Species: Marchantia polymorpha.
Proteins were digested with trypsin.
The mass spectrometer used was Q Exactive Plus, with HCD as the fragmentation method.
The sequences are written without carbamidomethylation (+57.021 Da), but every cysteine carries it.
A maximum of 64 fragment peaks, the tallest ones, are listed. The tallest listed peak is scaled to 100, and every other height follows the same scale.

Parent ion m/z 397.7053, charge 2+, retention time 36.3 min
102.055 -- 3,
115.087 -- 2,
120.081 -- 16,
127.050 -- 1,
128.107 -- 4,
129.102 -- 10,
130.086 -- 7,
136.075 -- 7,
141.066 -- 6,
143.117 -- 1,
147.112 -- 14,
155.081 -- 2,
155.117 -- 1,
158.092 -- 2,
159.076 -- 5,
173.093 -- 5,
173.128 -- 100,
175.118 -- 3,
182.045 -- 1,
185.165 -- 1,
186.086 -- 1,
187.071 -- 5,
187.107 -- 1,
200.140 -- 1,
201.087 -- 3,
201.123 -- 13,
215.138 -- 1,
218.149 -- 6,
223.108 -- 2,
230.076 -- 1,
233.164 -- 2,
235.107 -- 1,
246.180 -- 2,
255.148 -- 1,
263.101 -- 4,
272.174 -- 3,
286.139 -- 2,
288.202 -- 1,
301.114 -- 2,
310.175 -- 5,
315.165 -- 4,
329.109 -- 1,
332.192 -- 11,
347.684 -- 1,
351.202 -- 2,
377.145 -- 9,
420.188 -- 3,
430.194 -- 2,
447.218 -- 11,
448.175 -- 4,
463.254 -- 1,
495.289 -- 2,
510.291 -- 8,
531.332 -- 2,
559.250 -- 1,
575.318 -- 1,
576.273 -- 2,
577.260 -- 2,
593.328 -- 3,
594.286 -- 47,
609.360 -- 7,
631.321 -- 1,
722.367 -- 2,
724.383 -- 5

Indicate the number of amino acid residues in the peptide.
It has 7 residues.

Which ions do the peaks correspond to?
y1+ +K (147.112), y2+ +A (218.149), y3+ +N (332.192), y4+ +D (447.218), y5+ +F (594.286), b2+ +SL (201.123), b5+ +FDN (577.260), y1-H2O+ (129.102), y1-NH3+ (130.086), y2-H2O+ (200.140), y3-NH3+ (315.165), y4-NH3+ (430.194), y5-H2O+ (576.273), b5-H2O+ (559.250), a2+ (173.128), int NA-CO (158.092), int NA (186.086), int DN (230.076), int FD-CO (235.107), int FD (263.101), int DNA (301.114), int FDN (377.145), immonium F (120.081)

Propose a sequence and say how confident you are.
SLFDNAK
Estimated confidence: confident
Probable second peptide in the scan: ADVLSYK [z=2] - b2+ (187.071), b3+ (286.139), y2+ (310.175), y4+ (510.291), y5+ (609.360), y6+ (724.383)